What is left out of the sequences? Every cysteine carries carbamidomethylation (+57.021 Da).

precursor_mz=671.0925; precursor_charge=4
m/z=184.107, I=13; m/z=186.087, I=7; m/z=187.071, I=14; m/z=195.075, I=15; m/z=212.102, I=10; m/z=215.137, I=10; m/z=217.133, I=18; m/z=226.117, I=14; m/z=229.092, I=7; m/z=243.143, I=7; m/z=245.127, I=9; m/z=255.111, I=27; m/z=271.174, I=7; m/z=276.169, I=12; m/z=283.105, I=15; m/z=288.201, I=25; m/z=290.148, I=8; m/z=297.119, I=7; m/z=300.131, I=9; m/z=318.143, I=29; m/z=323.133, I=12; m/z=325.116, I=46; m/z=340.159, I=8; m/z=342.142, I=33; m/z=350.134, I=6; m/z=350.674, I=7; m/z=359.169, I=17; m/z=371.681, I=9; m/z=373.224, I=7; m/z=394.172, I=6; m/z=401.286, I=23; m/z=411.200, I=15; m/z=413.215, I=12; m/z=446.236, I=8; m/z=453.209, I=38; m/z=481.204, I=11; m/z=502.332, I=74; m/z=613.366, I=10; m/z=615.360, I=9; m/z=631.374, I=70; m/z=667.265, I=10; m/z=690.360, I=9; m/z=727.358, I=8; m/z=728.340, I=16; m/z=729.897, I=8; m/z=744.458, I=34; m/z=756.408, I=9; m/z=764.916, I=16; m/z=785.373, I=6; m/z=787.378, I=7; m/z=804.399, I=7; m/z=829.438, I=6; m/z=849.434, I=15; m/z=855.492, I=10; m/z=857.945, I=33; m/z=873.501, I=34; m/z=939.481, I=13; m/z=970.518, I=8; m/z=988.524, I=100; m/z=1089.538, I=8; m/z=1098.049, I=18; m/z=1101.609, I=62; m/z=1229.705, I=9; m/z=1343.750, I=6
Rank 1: NPFKPGYYGEANNKIDELETLIR
Probability correct: 99%
Modifications: none; Molecular formula: C121H185N31O38; Monoisotopic mass: 2680.3497 Da; Bond coverage: 17 of 22; Protein's organism: Nitrospira moscoviensis; Observed mass: 2680.341 Da; Order taken from the database: N1-P2, P5-Y7, A11-N12, I22-R23
Annotated peaks: a2 (184.107) | int. AN (186.087) | int. GE (187.071) | b2-NH3 (195.075) | b2 (212.102) | int. TL (215.137) | int. PF-CO (217.133) | int. NN (229.092) | int. NK (243.143) | int. PF (245.127) | y2-NH3 (271.174) | int. FK (276.169) | y2 (288.201) | int. ANN (300.131) | int. PGY (318.143) | b3-NH3 (342.142) | int. YGE (350.134) | b3 (359.169) | int. PFK (373.224) | y3 (401.286) | int. KPGY (446.236) | int. PGYY (481.204) | y4 (502.332) | y5-H2O (613.366) | y10^2 (615.360) | y5 (631.374) | int. PGYYGE (667.265) | int. PFKPGY (690.360) | y6 (744.458) | y13-NH3^2 (756.408) | y13^2 (764.916) | b7-NH3 (787.378) | b7 (804.399) | y14^2 (829.438) | y15-NH3^2 (849.434) | y7-H2O (855.492) | y15^2 (857.945) | y7 (873.501) | y16^2 (939.481) | y8-H2O (970.518) | y8 (988.524) | y19-NH3^2 (1089.538) | y19^2 (1098.049) | y9 (1101.609) | y10 (1229.705) | y11 (1343.750)

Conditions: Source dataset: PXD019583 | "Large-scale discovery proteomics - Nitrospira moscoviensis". The sample is from Nitrospira moscoviensis. Peptides were generated by digestion with trypsin. The instrument in this experiment was Q Exactive.